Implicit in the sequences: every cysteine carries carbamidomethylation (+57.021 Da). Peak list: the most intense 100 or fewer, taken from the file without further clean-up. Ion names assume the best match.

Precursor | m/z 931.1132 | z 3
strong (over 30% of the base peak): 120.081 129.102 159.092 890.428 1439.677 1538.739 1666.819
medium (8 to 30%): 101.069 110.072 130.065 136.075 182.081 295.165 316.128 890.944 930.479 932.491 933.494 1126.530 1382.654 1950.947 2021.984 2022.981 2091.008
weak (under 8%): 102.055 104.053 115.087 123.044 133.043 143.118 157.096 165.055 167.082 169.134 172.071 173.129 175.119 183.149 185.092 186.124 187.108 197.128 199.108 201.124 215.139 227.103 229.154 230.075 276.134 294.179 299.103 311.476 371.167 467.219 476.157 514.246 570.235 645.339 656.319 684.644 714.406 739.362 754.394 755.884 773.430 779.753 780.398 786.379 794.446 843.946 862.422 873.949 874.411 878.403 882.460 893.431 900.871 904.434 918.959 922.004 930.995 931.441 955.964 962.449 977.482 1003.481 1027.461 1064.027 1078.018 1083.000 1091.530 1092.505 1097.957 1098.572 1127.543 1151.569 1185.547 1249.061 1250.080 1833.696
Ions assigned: {"101.069": "immonium Q", "102.055": "immonium E", "104.053": "immonium M", "110.072": "immonium H", "129.102": "internal VG-CO", "133.043": "immonium C(cam)", "136.075": "immonium Y", "157.096": "internal VG", "159.092": "immonium W", "172.071": "internal GN", "173.129": "internal IS-CO", "182.081": "y1", "201.124": "internal IS", "295.165": "y2", "316.128": "internal WE", "476.157": "internal CWE", "514.246": "b8++", "656.319": "b11++", "862.422": "a7", "890.428": "b7", "918.959": "b17++", "1027.461": "b8", "1083.000": "b20-NH3++", "1091.530": "b20++", "1126.530": "b9", "1127.543": "b9 isotope", "1249.061": "b22++", "1382.654": "b12", "1439.677": "b13", "1538.739": "b14", "1666.819": "b15", "1950.947": "b18", "2021.984": "b19", "2022.981": "b19 isotope"}
Sequence: MRECISIHVGQAGVQIGNACWELY (0.99)
Modified residues: only the fixed ones
Precursor mass error: +4.9 ppm
Intensity explained: 62%
Bonds covered: 14 of 23
Neutral mass: 2790.318 Da

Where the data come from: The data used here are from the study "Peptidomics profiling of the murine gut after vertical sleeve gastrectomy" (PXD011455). Derived from Mus musculus. The study asks whether raised plasma GLP-1 and PYY after bariatric surgery come from changes in gut hormone production. Peptides were profiled in stomach, intestinal regions and pancreas of mice after vertical sleeve gastrectomy or sham surgery. Sample conditions: extract: 80% acetonitrile supernatant, HLB solid phase extraction, reduced and alkylated peptides. Peptides analyzed as is, no protease digest. MS instrument: Q Exactive.